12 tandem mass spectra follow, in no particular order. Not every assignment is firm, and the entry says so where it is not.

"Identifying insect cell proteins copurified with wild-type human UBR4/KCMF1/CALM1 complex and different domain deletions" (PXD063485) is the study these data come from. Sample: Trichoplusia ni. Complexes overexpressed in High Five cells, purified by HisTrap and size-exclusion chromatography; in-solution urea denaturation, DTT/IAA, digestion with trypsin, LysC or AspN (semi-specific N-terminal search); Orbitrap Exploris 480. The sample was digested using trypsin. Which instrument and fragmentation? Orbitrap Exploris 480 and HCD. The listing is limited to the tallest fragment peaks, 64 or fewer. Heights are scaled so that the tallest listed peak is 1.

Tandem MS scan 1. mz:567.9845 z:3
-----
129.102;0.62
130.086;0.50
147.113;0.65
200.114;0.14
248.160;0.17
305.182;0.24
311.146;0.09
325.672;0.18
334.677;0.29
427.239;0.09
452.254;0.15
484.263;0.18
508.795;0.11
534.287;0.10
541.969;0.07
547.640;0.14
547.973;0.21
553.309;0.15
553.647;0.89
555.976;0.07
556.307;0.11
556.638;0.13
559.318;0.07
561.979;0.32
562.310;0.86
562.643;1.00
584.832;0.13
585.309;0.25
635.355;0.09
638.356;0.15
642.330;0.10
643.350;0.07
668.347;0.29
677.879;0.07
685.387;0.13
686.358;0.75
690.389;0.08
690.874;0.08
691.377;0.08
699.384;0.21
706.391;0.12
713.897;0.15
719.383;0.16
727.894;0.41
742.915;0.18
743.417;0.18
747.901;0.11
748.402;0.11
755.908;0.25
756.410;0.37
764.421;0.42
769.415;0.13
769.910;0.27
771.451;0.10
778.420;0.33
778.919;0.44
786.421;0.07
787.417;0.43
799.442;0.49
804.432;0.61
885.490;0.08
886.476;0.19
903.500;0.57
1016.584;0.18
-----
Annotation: y1-H2O at 129.102; y1-NH3 at 130.086; y1 at 147.113; b1 at 200.114; y2 at 248.160; y3 at 305.182; b2-NH3 at 311.146; b6-H2O^2 at 334.677; b3 at 427.239; y8^2 at 452.254; b4 at 484.263; y9^2 at 508.795; y5 at 534.287; y10^2 at 559.318; prec-H2O^3 at 561.979; prec-NH3^3 at 562.310; prec-NH3^3 M+1 at 562.643; b10^2 at 584.832; b5 at 585.309; b11^2 at 635.355; y12^2 at 638.356; b6-H2O at 668.347; b6 at 686.358; y6 at 690.389; b12-NH3^2 at 690.874; b12-NH3^2 M+1 at 691.377; b12^2 at 699.384; b13-NH3^2 at 719.383; b13^2 at 727.894; y14-H2O^2 at 742.915; y14-H2O^2 M+1 at 743.417; b14-H2O^2 at 769.415; b14-NH3^2 at 769.910; a7 at 771.451; b14^2 at 778.420; b14^2 M+1 at 778.919; y7-H2O at 786.421; b7 at 799.442; y7 at 804.432; y8-H2O at 885.490; y8-NH3 at 886.476; y8 at 903.500; y9 at 1016.584
Match: (+43.01)-RQVGTTLVNRTQGTK
P(correct): 0.90
PTMs: carbamylation on the N-terminus
Error: +2.0 ppm
Measured neutral mass: 1700.932 Da

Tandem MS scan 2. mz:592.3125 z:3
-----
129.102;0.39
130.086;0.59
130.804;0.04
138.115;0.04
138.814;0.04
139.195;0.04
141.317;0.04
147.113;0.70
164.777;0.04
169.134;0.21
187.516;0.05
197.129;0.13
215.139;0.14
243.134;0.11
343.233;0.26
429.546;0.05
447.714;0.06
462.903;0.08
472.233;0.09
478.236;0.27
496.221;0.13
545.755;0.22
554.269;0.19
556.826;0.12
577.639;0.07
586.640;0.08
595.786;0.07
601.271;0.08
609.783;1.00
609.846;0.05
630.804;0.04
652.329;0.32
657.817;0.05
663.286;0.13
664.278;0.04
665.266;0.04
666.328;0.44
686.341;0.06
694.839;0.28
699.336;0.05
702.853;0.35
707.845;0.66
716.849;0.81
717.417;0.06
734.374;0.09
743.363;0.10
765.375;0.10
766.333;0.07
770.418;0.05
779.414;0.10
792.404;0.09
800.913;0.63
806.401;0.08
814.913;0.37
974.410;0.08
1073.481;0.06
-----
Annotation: y1-H2O at 129.102; y1-NH3 at 130.086; y1 at 147.113; internal PV-CO at 169.134; internal PV at 197.129; internal IT at 215.139; y3 at 343.233; b8^2 at 496.221; b9^2 at 545.755; y10^2 at 556.826; prec-NH3^3 at 586.640; b10-NH3^2 at 601.271; b10^2 at 609.783; b11-NH3^2 at 657.817; b5 at 663.286; b11^2 at 666.328; b12-H2O^2 at 707.845; b12^2 at 716.849; b13^2 at 765.375; b14-NH3^2 at 806.401; b14^2 at 814.913; b8-NH3 at 974.410; b9-NH3 at 1073.481
Match: (+43.01)-GNRYEGRDVQITPVK
P(correct): 0.55
Measured neutral mass: 1773.916 Da

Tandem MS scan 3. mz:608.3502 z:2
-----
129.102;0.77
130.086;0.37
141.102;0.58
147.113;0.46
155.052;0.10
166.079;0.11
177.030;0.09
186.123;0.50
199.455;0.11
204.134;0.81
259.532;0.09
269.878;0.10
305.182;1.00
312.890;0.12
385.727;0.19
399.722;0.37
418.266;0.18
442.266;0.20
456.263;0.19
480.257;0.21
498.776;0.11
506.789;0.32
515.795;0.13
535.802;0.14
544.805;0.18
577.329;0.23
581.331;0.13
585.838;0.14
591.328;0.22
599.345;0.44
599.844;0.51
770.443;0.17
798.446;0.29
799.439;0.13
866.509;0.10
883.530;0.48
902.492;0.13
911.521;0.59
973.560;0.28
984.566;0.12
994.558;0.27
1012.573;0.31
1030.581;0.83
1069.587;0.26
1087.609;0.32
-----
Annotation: y1-H2O at 129.102; y1-NH3 at 130.086; y1 at 147.113; b1 at 186.123; y2 at 204.134; y3 at 305.182; b6^2 at 399.722; y4 at 418.266; b7^2 at 456.263; b8^2 at 506.789; y9^2 at 515.795; y5 at 581.331; prec-H2O^2 at 599.345; prec-NH3^2 at 599.844; a6 at 770.443; b6 at 798.446; a7 at 883.530; b7 at 911.521; y8 at 973.560; b8-H2O at 994.558; b8 at 1012.573; y9 at 1030.581; b9 at 1069.587
Match: (+57.02)-KGHRVYITGK
P(correct): 0.65
Alternative assignments: K(+57.02)GHRVYITGK - 0.10
These differ only in where the modification sits.
Measured neutral mass: 1214.686 Da

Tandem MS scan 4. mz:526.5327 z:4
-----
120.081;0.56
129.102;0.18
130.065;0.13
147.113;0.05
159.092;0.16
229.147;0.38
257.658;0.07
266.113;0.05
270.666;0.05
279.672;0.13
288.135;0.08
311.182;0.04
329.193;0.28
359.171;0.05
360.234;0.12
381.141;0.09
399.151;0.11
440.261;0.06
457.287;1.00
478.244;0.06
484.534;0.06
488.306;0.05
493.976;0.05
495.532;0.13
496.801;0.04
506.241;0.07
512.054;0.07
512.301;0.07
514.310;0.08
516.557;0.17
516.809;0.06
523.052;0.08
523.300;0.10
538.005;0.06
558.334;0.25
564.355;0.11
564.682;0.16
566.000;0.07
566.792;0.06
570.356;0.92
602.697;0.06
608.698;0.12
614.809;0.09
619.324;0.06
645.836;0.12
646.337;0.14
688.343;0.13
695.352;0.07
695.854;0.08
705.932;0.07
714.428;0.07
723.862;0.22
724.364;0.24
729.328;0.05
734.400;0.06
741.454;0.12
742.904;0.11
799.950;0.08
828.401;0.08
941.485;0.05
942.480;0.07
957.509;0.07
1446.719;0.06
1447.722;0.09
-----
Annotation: imm(F) at 120.081; y1-H2O at 129.102; y1 at 147.113; imm(W) at 159.092; y4^2 at 229.147; y5-H2O^2 at 270.666; y5^2 at 279.672; internal FT(-18.01)G at 288.135; internal PGR at 311.182; b4 at 359.171; y3 at 360.234; y4-NH3 at 440.261; y4 at 457.287; a5 at 478.244; b5 at 506.241; y5 at 558.334; b10^2 at 566.792; b6 at 619.324; b12^2 at 695.352; b12^2 M+1 at 695.854; y7 at 714.428; b13^2 at 723.862; b13^2 M+1 at 724.364; y13^2 at 742.904; b13 at 1446.719; b13 M+1 at 1447.722
Match: AFT(-18.01)GFIVEREWAGVTPGRK
P(correct): 0.80
Measured neutral mass: 2102.102 Da

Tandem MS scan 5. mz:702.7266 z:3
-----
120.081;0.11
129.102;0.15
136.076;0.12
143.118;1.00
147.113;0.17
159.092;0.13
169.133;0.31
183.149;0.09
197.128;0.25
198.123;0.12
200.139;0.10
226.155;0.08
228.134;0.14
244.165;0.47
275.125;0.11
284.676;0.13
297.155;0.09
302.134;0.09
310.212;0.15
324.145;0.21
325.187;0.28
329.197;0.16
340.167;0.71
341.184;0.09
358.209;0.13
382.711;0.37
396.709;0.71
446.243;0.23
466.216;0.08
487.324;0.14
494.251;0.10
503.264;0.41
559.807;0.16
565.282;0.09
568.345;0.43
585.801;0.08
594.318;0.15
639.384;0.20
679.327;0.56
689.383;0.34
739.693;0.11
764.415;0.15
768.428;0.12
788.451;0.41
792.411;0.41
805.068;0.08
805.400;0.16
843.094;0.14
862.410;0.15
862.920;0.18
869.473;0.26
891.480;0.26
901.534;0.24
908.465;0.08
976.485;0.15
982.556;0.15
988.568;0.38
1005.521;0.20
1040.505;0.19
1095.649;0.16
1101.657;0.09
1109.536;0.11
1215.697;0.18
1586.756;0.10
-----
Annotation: y1-H2O at 129.102; y1 at 147.113; internal NI-CO at 200.139; internal NI at 228.134; y4^2 at 244.165; internal VSD at 302.134; b5^2 at 340.167; b6^2 at 396.709; b7^2 at 446.243; b3 at 466.216; y4 at 487.324; b8^2 at 503.264; b9^2 at 559.807; b4 at 565.282; b10-H2O^2 at 594.318; b5 at 679.327; y6 at 689.383; a6 at 764.415; y7 at 788.451; b6 at 792.411; b7 at 891.480; y8 at 901.534; y9 at 988.568; b8 at 1005.521; y10 at 1101.657; y11 at 1215.697
Match: RH(+57.02)DVNIVNLSLVSDVQIK
P(correct): 0.45
Alternative assignments: (+57.02)-RHDVNIVNLSLVSDVQIK - 0.20; RHD(+57.02)VNIVNLSLVSDVQIK - 0.05
These differ only in where the modification sits.
Measured neutral mass: 2105.158 Da

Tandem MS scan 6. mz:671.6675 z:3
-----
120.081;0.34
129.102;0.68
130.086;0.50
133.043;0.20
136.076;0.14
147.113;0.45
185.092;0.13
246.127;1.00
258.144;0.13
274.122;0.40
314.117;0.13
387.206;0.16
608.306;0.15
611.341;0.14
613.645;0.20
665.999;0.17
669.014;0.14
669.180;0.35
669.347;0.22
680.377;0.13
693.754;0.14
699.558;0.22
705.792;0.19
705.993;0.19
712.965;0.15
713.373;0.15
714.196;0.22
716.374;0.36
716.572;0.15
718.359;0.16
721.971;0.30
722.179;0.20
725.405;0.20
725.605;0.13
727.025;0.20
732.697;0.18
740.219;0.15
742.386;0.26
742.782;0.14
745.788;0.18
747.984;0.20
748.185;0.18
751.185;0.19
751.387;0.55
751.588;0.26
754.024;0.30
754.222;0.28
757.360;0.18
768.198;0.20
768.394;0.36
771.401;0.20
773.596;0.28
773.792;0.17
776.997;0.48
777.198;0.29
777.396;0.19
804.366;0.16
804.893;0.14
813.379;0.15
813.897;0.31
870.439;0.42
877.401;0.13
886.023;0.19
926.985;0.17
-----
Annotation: y1-H2O at 129.102; y1-NH3 at 130.086; a1 at 133.043; y1 at 147.113; a2 at 246.127; b2 at 274.122; b3 at 387.206; y13^2 at 757.360; y14-H2O^2 at 804.893; y14^2 at 813.897; y15^2 at 870.439; y16^2 at 926.985
Match: C(+57.02)LLLESVVENETISQIK, carrying a calcium ion in place of two protons (+37.947 Da) at an undetermined site
P(correct): 0.40
Measured neutral mass: 2011.981 Da

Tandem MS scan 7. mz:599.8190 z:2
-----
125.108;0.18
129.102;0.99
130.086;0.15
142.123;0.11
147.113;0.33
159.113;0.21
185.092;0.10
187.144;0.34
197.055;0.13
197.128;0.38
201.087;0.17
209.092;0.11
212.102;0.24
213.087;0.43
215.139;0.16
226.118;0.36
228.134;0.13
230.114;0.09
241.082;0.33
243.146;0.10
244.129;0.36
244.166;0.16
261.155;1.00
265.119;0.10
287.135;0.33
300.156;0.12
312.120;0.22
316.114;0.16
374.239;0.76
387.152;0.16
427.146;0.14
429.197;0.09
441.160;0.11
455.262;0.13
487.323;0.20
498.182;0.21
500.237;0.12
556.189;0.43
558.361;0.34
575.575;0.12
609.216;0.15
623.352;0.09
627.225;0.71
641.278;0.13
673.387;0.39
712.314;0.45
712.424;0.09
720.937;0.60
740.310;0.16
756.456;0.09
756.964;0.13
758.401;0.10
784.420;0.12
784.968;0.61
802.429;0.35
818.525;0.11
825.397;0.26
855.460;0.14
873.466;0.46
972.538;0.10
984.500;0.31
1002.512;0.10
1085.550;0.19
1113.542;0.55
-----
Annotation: y1-H2O at 129.102; y1-NH3 at 130.086; y1 at 147.113; internal TE(-18.01)-CO at 185.092; a2 at 187.144; b2-H2O at 197.128; internal AE at 201.087; internal TE(-18.01) at 213.087; b2 at 215.139; internal IN at 228.134; y2-H2O at 243.146; y2-NH3 at 244.129; y2 at 261.155; internal DAI at 300.156; internal E(-18.01)AE at 312.120; internal AED at 316.114; y3 at 374.239; internal AEDA at 387.152; internal E(-18.01)AED at 427.146; internal EDAI at 429.197; y4 at 487.323; y5 at 558.361; b6 at 641.278; y6 at 673.387; b7 at 712.314; y7-H2O at 784.420; y7 at 802.429; b8 at 825.397; y8-H2O at 855.460; y8 at 873.466; y9 at 984.500; y10 at 1085.550
Match: LTE(-18.01)AEDAIINK
P(correct): 0.55
Alternative assignments: LT(-18.01)EAEDAIINK - 0.35
These differ only in where the modification sits.
Measured neutral mass: 1197.623 Da

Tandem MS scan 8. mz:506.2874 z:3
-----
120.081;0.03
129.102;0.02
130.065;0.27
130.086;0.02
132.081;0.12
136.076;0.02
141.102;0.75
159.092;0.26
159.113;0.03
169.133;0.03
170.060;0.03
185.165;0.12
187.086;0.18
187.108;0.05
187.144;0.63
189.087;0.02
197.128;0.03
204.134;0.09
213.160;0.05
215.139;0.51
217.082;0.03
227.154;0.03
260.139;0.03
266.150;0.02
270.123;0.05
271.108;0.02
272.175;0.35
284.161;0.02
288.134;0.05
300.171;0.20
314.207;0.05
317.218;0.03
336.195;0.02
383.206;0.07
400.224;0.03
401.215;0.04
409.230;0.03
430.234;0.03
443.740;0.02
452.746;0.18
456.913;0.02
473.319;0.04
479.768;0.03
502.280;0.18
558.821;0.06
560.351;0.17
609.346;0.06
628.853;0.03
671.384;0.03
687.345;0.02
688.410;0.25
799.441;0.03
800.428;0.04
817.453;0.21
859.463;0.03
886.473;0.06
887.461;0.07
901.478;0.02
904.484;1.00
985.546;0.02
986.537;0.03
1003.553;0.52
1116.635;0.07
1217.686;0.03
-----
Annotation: nothing assigned
Match: unknown
Measured neutral mass: 1515.840 Da

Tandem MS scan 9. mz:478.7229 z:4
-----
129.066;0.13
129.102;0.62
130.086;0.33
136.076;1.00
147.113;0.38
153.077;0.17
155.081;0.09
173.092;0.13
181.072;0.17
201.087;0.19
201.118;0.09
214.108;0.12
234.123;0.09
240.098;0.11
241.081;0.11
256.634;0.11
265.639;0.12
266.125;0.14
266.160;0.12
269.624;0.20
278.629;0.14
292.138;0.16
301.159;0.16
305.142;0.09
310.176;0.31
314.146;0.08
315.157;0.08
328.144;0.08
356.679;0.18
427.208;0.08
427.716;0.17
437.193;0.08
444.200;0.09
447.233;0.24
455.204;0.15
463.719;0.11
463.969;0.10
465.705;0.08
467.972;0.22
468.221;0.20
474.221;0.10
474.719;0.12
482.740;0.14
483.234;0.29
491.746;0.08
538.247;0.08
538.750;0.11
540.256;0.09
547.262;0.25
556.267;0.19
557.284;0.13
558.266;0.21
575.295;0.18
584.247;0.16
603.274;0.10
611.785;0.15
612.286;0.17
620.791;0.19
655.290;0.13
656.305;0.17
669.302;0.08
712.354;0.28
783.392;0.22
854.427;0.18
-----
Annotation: y1-H2O at 129.102; y1-NH3 at 130.086; imm(Y) at 136.076; y1 at 147.113; a1 at 153.077; internal EA-CO at 173.092; b1 at 181.072; internal EA at 201.087; internal HQ at 266.125; b2-NH3 at 292.138; y2 at 310.176; b5-NH3^2 at 328.144; y5^2 at 356.679; y7^2 at 427.716; y3 at 447.233; b3-NH3 at 455.204; b7^2 at 465.705; prec-H2O^4 at 474.221; y8-NH3^2 at 483.234; y8^2 at 491.746; y9-H2O^2 at 547.262; y9^2 at 556.267; y4-H2O at 557.284; y4-NH3 at 558.266; y4 at 575.295; b4-NH3 at 584.247; y10-H2O^2 at 611.785; y10-H2O^2 M+1 at 612.286; y10^2 at 620.791; b5-NH3 at 655.290; y11^2 at 656.305; b11^2 at 669.302; y5 at 712.354; y6 at 783.392; y7 at 854.427
Match: (+43.01)-HKYEAEEQAAHQHYK
P(correct): 0.75
Measured neutral mass: 1910.862 Da

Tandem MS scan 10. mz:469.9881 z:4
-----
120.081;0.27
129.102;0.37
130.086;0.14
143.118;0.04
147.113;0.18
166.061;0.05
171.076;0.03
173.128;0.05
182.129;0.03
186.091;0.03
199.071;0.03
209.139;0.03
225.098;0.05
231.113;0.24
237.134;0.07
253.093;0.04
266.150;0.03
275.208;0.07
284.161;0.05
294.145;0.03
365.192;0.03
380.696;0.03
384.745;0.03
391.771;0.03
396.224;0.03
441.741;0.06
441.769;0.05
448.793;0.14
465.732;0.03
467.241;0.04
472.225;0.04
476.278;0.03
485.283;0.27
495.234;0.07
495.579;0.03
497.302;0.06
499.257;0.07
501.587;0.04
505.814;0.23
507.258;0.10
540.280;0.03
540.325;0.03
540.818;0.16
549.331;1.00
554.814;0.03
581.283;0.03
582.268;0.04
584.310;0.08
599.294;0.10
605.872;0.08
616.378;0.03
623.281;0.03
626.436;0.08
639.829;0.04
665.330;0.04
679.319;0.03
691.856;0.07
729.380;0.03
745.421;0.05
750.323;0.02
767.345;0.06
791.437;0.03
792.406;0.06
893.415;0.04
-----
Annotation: imm(F) at 120.081; y1-H2O at 129.102; y1-NH3 at 130.086; y1 at 147.113; a2 at 231.113; y2 at 275.208; y13^4 at 380.696; y7^2 at 441.741; prec-NH3^4 at 465.732; a4 at 467.241; b4 at 495.234; y8^2 at 499.257; y13^3 at 507.258; y14^3 at 540.280; b5 at 582.268; y10^2 at 584.310; y5 at 616.378; y11-NH3^2 at 639.829; y12^2 at 691.856; y6 at 745.421; b7-NH3 at 750.323; b7 at 767.345
Match: (-18.01)-EFVHSQGLDHEQNVKK
P(correct): 0.70
Measured neutral mass: 1875.923 Da

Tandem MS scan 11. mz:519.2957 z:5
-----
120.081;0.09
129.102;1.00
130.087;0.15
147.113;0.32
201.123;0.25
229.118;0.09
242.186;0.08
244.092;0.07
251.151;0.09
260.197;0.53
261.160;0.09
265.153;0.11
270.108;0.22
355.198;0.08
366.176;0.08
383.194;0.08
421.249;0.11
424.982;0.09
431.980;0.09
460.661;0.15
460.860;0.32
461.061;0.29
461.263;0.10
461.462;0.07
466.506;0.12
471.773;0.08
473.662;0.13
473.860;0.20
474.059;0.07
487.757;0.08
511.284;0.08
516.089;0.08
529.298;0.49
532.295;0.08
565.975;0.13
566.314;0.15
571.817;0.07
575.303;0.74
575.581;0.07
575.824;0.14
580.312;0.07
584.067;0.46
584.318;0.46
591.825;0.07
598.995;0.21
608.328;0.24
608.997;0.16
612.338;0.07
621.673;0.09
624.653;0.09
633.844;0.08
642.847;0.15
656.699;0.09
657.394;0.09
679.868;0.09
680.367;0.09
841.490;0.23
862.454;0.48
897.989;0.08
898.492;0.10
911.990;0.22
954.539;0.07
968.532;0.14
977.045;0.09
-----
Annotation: y1-H2O at 129.102; y1-NH3 at 130.087; y1 at 147.113; y2-H2O at 242.186; b2 at 251.151; y2 at 260.197; y5^2 at 265.153; internal PGD at 270.108; b3 at 366.176; internal PGEV at 383.194; y5-H2O at 511.284; y5 at 529.298; b14^3 at 532.295; b15^3 at 575.303; b16^3 at 608.328; y6 at 657.394; b15^2 at 862.454; b16^2 at 911.990; b17^2 at 968.532
Match: HLDGRDLLVRH(+57.02)APGEVIKPGDLK
P(correct): 0.25
Alternative assignments: HLDGRDLLVRHAPGE(+57.02)VIKPGDLK - 0.05
These differ only in where the modification sits.
Measured neutral mass: 2591.442 Da

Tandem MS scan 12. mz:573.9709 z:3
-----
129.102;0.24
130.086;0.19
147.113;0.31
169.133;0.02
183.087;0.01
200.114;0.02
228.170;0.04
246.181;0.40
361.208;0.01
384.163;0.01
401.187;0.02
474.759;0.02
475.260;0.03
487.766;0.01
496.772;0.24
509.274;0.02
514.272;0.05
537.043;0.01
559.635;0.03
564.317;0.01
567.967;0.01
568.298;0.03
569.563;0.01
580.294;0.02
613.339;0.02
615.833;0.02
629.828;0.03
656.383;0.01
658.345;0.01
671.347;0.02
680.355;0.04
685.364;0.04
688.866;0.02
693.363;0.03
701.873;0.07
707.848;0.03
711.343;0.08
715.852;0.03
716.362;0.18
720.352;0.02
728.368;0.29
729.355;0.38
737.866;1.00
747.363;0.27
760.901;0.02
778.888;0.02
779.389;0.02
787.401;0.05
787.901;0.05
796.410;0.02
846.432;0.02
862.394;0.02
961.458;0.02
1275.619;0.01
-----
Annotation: y1-H2O at 129.102; y1-NH3 at 130.086; y1 at 147.113; b1 at 200.114; y2-H2O at 228.170; y2 at 246.181; y3 at 361.208; b3-NH3 at 384.163; b3 at 401.187; y9-H2O^2 at 487.766; y9^2 at 496.772; b4 at 514.272; prec-H2O^3 at 567.967; prec-NH3^3 at 568.298; b10^2 at 580.294; b5 at 613.339; b11^2 at 629.828; b12-H2O^2 at 671.347; b12^2 at 680.355; b6-NH3 at 711.343; b6 at 728.368; b13-NH3^2 at 729.355; b13^2 at 737.866; y14^2 at 760.901; b14-NH3^2 at 778.888; b14-NH3^2 M+1 at 779.389; b14^2 at 787.401; b14^2 M+1 at 787.901
Match: (+43.01)-RSNLVDSRTSVTDVK
P(correct): 0.85
PTMs: carbamylation on the N-terminus
Error: -0.1 ppm
Measured neutral mass: 1718.891 Da